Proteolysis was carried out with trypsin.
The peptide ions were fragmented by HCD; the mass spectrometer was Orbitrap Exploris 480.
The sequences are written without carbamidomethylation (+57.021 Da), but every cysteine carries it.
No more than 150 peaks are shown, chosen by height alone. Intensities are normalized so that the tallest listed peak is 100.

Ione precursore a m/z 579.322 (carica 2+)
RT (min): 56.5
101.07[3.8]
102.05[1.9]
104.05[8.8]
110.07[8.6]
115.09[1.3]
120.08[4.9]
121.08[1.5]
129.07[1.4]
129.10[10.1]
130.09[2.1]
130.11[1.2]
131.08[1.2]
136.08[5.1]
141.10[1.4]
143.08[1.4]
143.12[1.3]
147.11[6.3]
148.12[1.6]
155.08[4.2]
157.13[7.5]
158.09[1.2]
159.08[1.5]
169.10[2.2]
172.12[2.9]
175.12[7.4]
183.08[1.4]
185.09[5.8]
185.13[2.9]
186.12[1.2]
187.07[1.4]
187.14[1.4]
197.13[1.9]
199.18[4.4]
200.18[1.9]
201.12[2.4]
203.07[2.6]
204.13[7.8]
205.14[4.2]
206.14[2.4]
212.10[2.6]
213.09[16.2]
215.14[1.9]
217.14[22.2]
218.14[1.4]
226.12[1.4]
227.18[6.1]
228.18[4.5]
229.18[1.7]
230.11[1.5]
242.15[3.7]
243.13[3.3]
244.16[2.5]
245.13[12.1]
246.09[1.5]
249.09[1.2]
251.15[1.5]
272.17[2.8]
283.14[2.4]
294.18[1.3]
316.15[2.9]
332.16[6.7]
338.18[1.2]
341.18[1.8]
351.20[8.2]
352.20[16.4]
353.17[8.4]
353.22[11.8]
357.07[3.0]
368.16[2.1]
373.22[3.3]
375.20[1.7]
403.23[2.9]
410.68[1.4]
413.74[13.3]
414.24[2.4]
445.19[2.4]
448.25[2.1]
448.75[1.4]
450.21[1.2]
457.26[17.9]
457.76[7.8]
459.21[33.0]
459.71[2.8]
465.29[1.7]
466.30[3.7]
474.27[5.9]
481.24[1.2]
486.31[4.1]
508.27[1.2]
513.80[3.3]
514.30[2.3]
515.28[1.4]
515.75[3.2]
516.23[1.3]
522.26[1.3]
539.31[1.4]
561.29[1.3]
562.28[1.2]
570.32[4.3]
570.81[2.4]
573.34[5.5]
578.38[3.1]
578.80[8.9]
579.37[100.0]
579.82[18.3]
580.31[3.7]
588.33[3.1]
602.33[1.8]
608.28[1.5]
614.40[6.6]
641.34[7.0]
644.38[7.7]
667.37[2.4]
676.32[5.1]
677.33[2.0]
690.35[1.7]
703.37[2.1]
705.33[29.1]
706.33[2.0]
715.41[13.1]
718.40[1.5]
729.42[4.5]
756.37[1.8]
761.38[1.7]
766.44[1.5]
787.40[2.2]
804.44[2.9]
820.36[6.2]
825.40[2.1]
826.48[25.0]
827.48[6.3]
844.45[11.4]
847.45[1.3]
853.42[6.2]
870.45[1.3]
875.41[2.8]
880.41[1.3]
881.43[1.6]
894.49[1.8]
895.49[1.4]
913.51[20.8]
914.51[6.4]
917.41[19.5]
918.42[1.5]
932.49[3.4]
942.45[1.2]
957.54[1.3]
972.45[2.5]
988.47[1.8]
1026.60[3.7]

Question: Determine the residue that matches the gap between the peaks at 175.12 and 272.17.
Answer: Gap of 97.05 observed, consistent with residue mass 97.05 for proline (P).

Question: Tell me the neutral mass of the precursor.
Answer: Neutral mass: 1156.629 Da; formula: (m/z − 1.00728) × 2.

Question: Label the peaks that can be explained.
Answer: 175.12 = y1+, 272.17 = y2+, 373.22 = y3+, 486.31 = y4+, 614.40 = y5+, 729.42 = y6+, 826.48 = y7+, 413.74 = y7++, 913.51 = y8+, 457.26 = y8++, 1026.60 = y9+, 513.80 = y9++, 245.13 = b2+, 332.16 = b3+, 158.09 = y1-NH3+, 448.25 = y8-H2O++, 448.75 = y8-NH3++, 217.14 = a2+, 570.32 = prec-H2O++, 341.18 = internal PDK, 104.05 = imm M, 414.24 = y7++ M+1, 457.76 = y8++ M+1, 514.30 = y9++ M+1, 827.48 = y7+ M+1, 914.51 = y8+ M+1

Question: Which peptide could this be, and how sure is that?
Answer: MLSPDKLTPR
P(correct): 0.99
Likely interfering peptide: SDIEAAVAGGAAK, 2+, precursor 580.30. Ions: 147.11 = y1+, 203.07 = b2+, 316.15 = b3+, 403.23 = y5+, 445.19 = b4+, 474.27 = y6+, 516.23 = b5+, 573.34 = y7+, 644.38 = y8+, 715.41 = y9+, 844.45 = y10+, 942.45 = b11+, 957.54 = y11+